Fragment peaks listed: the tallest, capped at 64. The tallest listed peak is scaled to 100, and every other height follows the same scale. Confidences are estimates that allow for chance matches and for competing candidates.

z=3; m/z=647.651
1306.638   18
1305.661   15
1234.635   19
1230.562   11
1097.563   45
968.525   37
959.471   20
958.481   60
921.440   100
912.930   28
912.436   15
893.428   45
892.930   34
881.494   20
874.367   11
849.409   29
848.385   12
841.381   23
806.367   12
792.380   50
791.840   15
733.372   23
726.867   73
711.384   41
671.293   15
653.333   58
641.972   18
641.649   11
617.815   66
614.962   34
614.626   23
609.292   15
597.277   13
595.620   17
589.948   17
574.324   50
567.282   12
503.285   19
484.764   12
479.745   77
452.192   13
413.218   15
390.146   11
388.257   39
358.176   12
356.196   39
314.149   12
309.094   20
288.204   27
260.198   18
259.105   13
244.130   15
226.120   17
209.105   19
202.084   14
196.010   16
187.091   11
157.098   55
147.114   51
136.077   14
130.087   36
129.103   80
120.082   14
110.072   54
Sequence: VGSNMFAHESGIHADGALK
Assignment confidence: firm
Modified residues: none
Chemical formula: C83H129N25O27S
Cleavages seen: 16 of 18
Neutral mass: 1939.931 Da
Termini: one end was not made by the enzyme
Order not fixed by the main ion series: G11-I12, G16-A17
Ions assigned: y1 (147.11), y2 (260.20), y4 (388.26), y5 (503.29), y6 (574.32), y7 (711.38), y7++ (356.20), y9 (881.49), y10 (968.53), y10++ (484.76), y11 (1097.56), y12 (1234.64), y12++ (617.82), y13 (1305.66), y13++ (653.33), y14++ (726.87), y15++ (792.38), y16++ (849.41), y17++ (892.93), y17+++ (595.62), y18++ (921.44), y18+++ (614.63), b2 (157.10), b3 (244.13), b4 (358.18), b12 (1230.56), b17++ (841.38), y1-NH3 (130.09), y18-H2O++ (912.44), y18-NH3++ (912.93), b3-H2O (226.12), a2 (129.10), prec-H2O+++ (641.65), prec-NH3+++ (641.97), int(SN) (202.08), int(AH) (209.11), int(GSN) (259.11), int(GSNM) (390.15), H immonium (110.07), F immonium (120.08), y18+++ iso1 (614.96), y17++ iso1 (893.43)

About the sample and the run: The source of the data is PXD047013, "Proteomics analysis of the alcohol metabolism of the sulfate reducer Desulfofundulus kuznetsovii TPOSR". The sample was obtained from Desulfofundulus sp. TPOSR. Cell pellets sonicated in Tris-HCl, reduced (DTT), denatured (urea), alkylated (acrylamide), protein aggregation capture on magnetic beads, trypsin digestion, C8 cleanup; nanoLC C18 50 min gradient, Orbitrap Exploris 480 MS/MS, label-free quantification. The sample: strain: TPOSR (DSM 110707); genome: GCF_011393055.1; material: cells; treatment: lactate (20 mM) as electron donor; time: mid-exponential phase. Peptides were generated by digestion with trypsin. Mass spectrometer Orbitrap Exploris 480, fragmentation HCD.